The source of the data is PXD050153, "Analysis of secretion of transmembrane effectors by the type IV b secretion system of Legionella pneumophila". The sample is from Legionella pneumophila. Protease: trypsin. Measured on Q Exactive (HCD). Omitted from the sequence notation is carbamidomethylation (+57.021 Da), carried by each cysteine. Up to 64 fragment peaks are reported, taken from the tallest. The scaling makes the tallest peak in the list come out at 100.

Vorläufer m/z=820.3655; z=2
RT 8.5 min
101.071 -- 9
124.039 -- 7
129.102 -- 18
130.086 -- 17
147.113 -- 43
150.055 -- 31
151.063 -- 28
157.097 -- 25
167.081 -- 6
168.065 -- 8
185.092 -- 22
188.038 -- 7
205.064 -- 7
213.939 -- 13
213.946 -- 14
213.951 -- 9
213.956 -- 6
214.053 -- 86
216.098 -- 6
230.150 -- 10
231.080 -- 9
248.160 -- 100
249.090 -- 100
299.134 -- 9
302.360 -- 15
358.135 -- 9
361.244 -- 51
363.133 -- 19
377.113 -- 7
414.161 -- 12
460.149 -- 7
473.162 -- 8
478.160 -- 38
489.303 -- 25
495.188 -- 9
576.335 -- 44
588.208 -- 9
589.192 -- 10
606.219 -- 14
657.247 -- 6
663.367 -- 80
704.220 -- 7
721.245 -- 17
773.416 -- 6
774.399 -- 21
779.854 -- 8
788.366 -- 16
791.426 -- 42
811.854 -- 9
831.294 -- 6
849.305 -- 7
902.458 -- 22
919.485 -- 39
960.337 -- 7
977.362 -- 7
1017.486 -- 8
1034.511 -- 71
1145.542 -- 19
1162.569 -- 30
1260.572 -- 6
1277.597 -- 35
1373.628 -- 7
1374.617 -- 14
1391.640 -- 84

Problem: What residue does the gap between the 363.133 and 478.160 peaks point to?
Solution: Subtraction gives 115.027, which matches the residue mass of aspartate (D) (115.027).

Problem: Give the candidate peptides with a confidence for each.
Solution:
* TM(+15.99)NDQDQQSSQITK (confident, 99%)

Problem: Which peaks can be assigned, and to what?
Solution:
imm Q 101.07
y1-H2O 129.10
y1-NH3 130.09
y1 147.11
b2-CH4SO 185.09
internal QS 216.10
y2-H2O 230.15
b2-H2O 231.08
y2 248.16
b2 249.09
b3-CH4SO 299.13
internal NDQ 358.14
y3 361.24
b3 363.13
internal M(+15.99)ND 377.11
b4-CH4SO 414.16
b4-H2O 460.15
internal NDQD 473.16
b4 478.16
y4 489.30
y5 576.34
b5-H2O 588.21
b5-NH3 589.19
b5 606.22
b6-CH4SO 657.25
y6 663.37
b6-NH3 704.22
b6 721.25
y7-H2O 773.42
y7-NH3 774.40
p-CH4SO^2 788.37
y7 791.43
p-NH3^2 811.85
b7-H2O 831.29
b7 849.31
y8-NH3 902.46
y8 919.49
b8-NH3 960.34
b8 977.36
y9-NH3 1017.49
y9 1034.51
y10-NH3 1145.54
y10 1162.57
y11-NH3 1260.57
y11 1277.60
y12-H2O 1373.63
y12-NH3 1374.62
y12 1391.64

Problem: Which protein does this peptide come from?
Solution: RNA polymerase sigma factor RpoD (rpoD, A0A2S6F425), residues 4 to 17 (other genes whose proteins hold it: 1).

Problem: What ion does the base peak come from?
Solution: The peak at m/z 248.160 is assigned to y2, which represents the last 2 residues (TK), charge 1+.

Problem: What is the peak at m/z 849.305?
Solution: The ion observed at m/z 849.305 is b7. It represents the first 7 residues (TMNDQDQ), charge 1+.